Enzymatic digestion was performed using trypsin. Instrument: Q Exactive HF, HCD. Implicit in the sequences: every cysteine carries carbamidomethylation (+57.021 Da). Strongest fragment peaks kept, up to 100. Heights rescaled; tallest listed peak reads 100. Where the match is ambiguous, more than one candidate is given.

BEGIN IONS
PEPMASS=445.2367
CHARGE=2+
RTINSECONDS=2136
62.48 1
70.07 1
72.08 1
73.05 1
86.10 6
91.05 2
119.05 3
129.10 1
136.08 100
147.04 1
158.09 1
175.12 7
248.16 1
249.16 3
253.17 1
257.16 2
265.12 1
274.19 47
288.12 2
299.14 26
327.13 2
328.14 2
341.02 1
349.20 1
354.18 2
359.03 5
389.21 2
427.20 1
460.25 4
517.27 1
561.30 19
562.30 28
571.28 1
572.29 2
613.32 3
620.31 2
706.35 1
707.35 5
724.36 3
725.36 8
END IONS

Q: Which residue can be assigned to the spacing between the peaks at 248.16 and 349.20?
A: With a residue mass of 101.05, threonine (T) matches the gap of 101.04.

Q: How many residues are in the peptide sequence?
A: Peptide length = 7 residues.

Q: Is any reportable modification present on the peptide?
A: No, none.

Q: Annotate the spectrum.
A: 248.16 y2 +TK, 349.20 y3 +T, 613.32 y5 +YT, 129.10 y1-H2O, 725.36 b6-H2O, 249.16 a2, 265.12 int YT, 86.10 imm. L/I, 136.08 imm. Y

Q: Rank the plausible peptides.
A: LYYTTTK
Estimated confidence: good
Probable second peptide in the scan: YYTADVR, charge 2, m/z 444.22; its peaks: 175.12 y1, 274.19 y2, 327.13 b2, 389.21 y3, 460.25 y4, 561.30 y5, 724.36 y6